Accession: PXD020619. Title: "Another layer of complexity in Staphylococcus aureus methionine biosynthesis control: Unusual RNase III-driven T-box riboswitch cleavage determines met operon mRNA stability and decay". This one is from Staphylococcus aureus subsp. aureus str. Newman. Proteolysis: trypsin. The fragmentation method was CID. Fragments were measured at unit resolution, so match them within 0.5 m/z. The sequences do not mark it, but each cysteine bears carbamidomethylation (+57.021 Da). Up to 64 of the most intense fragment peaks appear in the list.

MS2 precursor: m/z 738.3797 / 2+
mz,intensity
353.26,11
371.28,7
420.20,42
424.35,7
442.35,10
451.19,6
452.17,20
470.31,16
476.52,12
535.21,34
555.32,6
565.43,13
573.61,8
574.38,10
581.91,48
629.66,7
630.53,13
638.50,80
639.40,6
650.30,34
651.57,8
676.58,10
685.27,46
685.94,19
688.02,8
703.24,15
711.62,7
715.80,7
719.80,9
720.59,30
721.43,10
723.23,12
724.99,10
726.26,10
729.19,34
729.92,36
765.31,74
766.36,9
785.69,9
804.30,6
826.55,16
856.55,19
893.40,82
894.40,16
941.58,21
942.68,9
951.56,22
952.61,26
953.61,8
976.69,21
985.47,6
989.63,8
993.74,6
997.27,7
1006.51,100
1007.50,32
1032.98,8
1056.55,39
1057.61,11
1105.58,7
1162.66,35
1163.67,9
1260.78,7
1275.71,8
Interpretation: SLLGVLKDDDMNR
Confidence: confident
Competing matches: -
PTMs: none | Elemental formula: C61H106N18O22S | Calculated mass: 1474.7450 Da | Mass error: -0.1 ppm | Bonds covered: 9 of 12 | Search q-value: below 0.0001 | From protein: Uncharacterized protein (NWMN_2209, A0A0H3KEM7) | Protein positions: 129-141 | Precursor neutral mass: 1474.745 Da | Order taken from the database: S1-L2, M11-R13
What each peak is:
b4-H2O 353.26
b4 371.28
y3 420.20
a5 442.35
b5 470.31
y4 535.21
a6 555.32
b6-H2O 565.43
y10++ 581.91
y11++ 638.50
y5 650.30
b7 711.62
precursor-H2O++ 729.19
y6 765.31
y6 iso1 766.36
b8 826.55
y7 893.40
y7 iso1 894.40
b9 941.58
b9 iso1 942.68
y8 1006.51
y8 iso1 1007.50
b10 1056.55
b10 iso1 1057.61
y9 1105.58
y10 1162.66
y10 iso1 1163.67
y11 1275.71